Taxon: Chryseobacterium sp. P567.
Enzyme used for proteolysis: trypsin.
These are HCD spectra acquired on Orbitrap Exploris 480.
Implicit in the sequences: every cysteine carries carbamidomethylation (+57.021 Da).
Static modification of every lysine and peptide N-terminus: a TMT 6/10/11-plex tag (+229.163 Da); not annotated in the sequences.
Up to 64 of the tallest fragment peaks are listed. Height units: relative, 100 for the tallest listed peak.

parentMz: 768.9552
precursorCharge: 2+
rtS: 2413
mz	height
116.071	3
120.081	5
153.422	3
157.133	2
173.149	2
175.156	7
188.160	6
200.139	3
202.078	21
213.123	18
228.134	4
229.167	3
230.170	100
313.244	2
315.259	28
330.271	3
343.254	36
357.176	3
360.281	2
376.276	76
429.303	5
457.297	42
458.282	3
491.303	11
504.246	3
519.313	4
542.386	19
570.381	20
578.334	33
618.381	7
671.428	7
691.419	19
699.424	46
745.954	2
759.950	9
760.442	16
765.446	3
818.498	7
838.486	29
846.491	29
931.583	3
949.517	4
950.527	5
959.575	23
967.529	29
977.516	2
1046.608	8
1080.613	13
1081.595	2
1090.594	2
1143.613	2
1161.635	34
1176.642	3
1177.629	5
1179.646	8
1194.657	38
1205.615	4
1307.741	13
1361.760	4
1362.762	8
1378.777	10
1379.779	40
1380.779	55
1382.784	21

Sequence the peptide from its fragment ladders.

The neutral mass of the precursor (m/z 768.9552, 2+) is 1535.896 Da.

y ladder, read from the C-terminal end, beginning with water plus a proton (19.018):
y1 376.276: +357.258 = K(+229.16)
y2 491.303: +115.027 = D
y3 578.334: +87.031 = S
y4 691.419: +113.085 = L/I
y5 838.486: +147.067 = F
y6 967.529: +129.043 = E
y7 1080.613: +113.084 = L/I
y8 1194.657: +114.044 = N
Final y -> MH+: 342.25 = L/I with the terminal +229.16

Series: b; read from: N-terminus; start: a proton (1.007):
b1 343.254: +342.247 = L/I with the terminal +229.16
b2 457.297: +114.043 = N
b3 570.381: +113.084 = L/I
b4 699.424: +129.043 = E
b5 846.491: +147.067 = F
b6 959.575: +113.084 = L/I
b7 1046.608: +87.033 = S
b8 1161.635: +115.027 = D
What is left from the last b ion to MH+ less water: 357.26 = K(+229.16)

The peptide matched here is INIEFLSDK; its mass is calculated as 1535.896 Da. The ladders do not distinguish L from I.

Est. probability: 0.99
Explained peaks: Imm-F at 120.081 | internal NI-CO at 200.139 | internal NI at 228.134 | tag ion at 230.170 | a_1 at 315.259 | b_1 at 343.254 | internal NIE at 357.176 | y_1 at 376.276 | a_2 at 429.303 | b_2 at 457.297 | y_2 at 491.303 | internal NIEF at 504.246 | a_3 at 542.386 | b_3 at 570.381 | y_3 at 578.334 | a_4 at 671.428 | y_4 at 691.419 | b_4 at 699.424 | p-H2O²⁺ at 759.950 | p-NH3²⁺ at 760.442 | a_5 at 818.498 | y_5 at 838.486 | b_5 at 846.491 | a_6 at 931.583 | y_6-H2O at 949.517 | y_6-H2O 13C at 950.527 | b_6 at 959.575 | y_6 at 967.529 | b_7 at 1046.608 | y_7 at 1080.613 | b_8 at 1161.635 | y_8-H2O at 1176.642 | y_8-NH3 at 1177.629 | y_8 at 1194.657